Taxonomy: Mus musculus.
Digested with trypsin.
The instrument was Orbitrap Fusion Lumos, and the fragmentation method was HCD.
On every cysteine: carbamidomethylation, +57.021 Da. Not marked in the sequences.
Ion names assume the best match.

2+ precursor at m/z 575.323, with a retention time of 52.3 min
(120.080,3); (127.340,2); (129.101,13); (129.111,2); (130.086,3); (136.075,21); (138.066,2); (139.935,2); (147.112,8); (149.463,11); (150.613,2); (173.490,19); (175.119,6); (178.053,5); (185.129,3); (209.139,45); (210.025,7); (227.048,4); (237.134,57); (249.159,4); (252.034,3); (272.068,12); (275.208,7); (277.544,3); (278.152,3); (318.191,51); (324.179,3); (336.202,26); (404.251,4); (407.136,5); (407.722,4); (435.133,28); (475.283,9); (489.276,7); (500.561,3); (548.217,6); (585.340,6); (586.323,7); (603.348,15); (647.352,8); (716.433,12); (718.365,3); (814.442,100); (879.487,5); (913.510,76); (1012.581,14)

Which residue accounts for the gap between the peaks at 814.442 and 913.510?
Delta = 99.068; match: valine (V) (residue mass 99.068).

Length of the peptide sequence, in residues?
11 residues.

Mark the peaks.
y1 175.119; a2 209.139; b2 237.134; b3-H2O 318.191; b3 336.202; y8 2+ 407.722; y5 489.276; y8 814.442; y9 913.510; y10 1012.581

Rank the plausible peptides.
{"HVVPVESGLGR": "99%"}

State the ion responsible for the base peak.
For m/z 814.442, the assignment is y8: the last 8 residues (PVESGLGR), charge 1+.